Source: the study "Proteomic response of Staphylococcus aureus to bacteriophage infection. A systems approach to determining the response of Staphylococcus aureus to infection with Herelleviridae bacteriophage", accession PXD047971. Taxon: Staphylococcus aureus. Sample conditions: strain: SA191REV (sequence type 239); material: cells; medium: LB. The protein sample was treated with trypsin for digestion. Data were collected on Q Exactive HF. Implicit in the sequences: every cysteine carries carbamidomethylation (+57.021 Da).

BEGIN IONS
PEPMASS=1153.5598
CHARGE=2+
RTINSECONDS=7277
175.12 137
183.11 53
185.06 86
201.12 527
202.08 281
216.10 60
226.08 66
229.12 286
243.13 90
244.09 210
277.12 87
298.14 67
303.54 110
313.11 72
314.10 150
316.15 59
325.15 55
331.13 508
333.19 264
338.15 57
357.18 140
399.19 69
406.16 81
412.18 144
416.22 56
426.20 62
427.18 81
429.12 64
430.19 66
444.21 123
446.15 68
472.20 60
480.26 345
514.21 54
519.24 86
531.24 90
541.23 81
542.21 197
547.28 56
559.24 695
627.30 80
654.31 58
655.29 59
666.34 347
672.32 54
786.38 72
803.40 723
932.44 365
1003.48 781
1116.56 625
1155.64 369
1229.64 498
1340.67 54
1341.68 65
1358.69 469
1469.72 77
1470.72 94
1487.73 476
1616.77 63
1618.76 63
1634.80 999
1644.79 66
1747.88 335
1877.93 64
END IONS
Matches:
1) DISNEIFEELLAEHWFGTR - 99%
Elemental formula: C105H152N26O33 | Precursor error: +1.5 ppm | Share of listed intensity explained: 86% | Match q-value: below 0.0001 | Neutral mass: 2305.105 Da | Order taken from the database: D1-I2, G17-T18
Assigned peaks:
- y13, 1634.80
- y8, 1003.48
- y6, 803.40
- b5, 559.24
- y9, 1116.56
- a2, 201.12
- internal SNE, 331.13
- y10, 1229.64
- y12, 1487.73
- y11, 1358.69
- y7, 932.44
- y5, 666.34
- y4, 480.26
- y14, 1747.88
- b2, 229.12
- internal SN, 202.08
- y3, 333.19
- internal NE, 244.09
- b5-NH3, 542.21
- b4-H2O, 412.18
- internal NEI, 357.18
- y1, 175.12
- internal ISNE, 444.21
- y12-H2O isotope, 1470.72
- internal EI, 243.13
- a5, 531.24
- internal FE, 277.12
- internal EIFE, 519.24
- b5-H2O, 541.23
- internal FEE, 406.16
- y12-H2O, 1469.72
- internal SNE-H2O, 313.11
- b3-H2O, 298.14
- internal NE-H2O, 226.08
- b4, 430.19
- y11-H2O isotope, 1341.68
- internal NE-CO, 216.10
- b3, 316.15
- b6-NH3, 655.29
- b6-H2O, 654.31
- internal AEH, 338.15
- b6, 672.32
- y11-H2O, 1340.67